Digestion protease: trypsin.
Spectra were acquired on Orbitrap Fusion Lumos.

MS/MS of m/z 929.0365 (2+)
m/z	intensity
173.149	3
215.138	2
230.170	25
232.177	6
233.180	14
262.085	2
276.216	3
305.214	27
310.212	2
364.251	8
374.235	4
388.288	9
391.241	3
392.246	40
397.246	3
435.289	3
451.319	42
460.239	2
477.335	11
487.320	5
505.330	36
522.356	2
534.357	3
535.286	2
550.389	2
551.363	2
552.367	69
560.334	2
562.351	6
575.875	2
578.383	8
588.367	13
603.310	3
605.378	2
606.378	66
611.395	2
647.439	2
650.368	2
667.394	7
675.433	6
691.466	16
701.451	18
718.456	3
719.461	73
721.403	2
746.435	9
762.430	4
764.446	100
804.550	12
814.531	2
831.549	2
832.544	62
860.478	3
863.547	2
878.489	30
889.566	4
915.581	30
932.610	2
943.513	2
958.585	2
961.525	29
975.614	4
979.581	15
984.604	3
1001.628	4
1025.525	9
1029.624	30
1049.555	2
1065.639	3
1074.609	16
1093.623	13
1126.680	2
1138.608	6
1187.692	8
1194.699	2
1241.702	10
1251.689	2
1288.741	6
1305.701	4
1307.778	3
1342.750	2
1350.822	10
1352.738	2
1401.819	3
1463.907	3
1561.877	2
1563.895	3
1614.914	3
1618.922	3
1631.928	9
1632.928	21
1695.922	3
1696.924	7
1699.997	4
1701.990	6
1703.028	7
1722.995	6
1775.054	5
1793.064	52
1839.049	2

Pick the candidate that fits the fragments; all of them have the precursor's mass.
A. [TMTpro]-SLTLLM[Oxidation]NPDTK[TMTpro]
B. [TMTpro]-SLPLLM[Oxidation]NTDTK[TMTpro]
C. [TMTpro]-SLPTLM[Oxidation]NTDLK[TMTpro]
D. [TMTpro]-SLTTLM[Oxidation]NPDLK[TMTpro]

A fits best.

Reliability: 99%
Explained peaks: {"764.446": "y4", "719.461": "b4", "552.367": "y2", "606.378": "b3", "832.544": "b5", "451.319": "y1", "392.246": "b1", "505.330": "b2", "878.489": "y5", "915.581": "b6-CH4SO", "1029.624": "b7-CH4SO", "961.525": "y6-CH4SO", "305.214": "cleaved tag", "701.451": "b4-H2O", "691.466": "a4", "1074.609": "y7-CH4SO", "979.581": "b6", "1093.623": "b7", "588.367": "b3-H2O", "804.550": "a5", "477.335": "a2", "1241.702": "b9-CH4SO", "746.435": "y4-H2O", "1025.525": "y6", "578.383": "a3", "364.251": "a1", "1187.692": "y8-CH4SO", "667.394": "y3", "1288.741": "y9-CH4SO", "1138.608": "y7", "487.320": "b2-H2O", "1305.701": "b9", "860.478": "y5-H2O", "534.357": "y2-H2O", "1401.819": "y10-CH4SO", "650.368": "y3-NH3", "262.085": "int M[Oxidation]N", "215.138": "int LT", "1352.738": "y9", "1251.689": "y8", "1126.680": "b8-CH4SO", "1342.750": "b10-CH4SO", "814.531": "b5-H2O"}